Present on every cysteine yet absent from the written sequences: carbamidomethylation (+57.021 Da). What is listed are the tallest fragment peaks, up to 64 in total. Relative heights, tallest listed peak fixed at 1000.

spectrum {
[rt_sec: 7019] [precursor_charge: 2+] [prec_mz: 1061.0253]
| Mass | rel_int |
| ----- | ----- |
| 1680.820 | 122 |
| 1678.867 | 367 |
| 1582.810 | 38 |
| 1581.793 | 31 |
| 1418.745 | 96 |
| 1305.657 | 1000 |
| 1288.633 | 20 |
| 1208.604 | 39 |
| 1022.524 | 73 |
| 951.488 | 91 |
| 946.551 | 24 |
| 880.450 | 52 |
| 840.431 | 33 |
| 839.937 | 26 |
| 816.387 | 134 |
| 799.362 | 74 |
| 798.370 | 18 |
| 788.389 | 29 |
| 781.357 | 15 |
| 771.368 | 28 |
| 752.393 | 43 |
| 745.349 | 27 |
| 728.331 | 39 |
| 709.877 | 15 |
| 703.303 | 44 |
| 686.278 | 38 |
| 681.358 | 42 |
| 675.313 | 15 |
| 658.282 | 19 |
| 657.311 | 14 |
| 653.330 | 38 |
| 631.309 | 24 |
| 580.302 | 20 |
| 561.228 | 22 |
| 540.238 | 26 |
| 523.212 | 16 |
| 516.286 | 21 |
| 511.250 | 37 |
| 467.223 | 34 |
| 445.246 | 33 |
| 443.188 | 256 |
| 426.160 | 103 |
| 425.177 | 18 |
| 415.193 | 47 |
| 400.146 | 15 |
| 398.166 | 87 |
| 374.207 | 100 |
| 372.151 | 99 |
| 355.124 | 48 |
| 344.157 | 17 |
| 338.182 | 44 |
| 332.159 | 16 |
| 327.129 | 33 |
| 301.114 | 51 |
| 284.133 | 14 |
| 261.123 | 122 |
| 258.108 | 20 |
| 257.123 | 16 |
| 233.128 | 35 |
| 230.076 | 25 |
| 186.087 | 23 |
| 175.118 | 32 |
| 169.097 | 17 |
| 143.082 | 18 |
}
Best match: AADNAPYLPWAAQATLEYR
P(correct): 99%
Formula: C97H141N25O29
Mass error: +1.6 ppm
Intensity explained: 89%
Bond coverage: 17 of 18
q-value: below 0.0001
Precursor neutral mass: 2120.036 Da
Assigned peaks: 175.118: y1, 338.182: y2, 467.223: y3, 580.302: y4, 681.358: y5, 752.393: y6, 880.450: y7, 951.488: y8, 1022.524: y9, 1208.604: y10, 1305.657: y11, 653.330: y11++, 1418.745: y12, 709.877: y12++, 1581.793: y13, 1678.867: y14, 839.937: y14++, 143.082: b2, 258.108: b3, 372.151: b4, 443.188: b5, 540.238: b6, 703.303: b7, 816.387: b8, 1288.633: y11-NH3, 355.124: b4-NH3, 425.177: b5-H2O, 426.160: b5-NH3, 523.212: b6-NH3, 686.278: b7-NH3, 798.370: b8-H2O, 799.362: b8-NH3, 344.157: a4, 415.193: a5, 675.313: a7, 788.389: a8, 169.097: internal AP, 186.087: internal NA, 230.076: internal DN, 233.128: internal PY-CO, 261.123: internal PY, 301.114: internal ADN, 332.159: internal APY, 374.207: internal PYL, 398.166: internal DNAP, 445.246: internal APYL, 840.431: y14++ isotope, 1582.810: y13 isotope

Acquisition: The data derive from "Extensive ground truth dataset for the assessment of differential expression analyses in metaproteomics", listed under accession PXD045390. Proteins were subjected to digestion with trypsin. The fragmentation method was HCD, and the measurements were made on Orbitrap Exploris 480.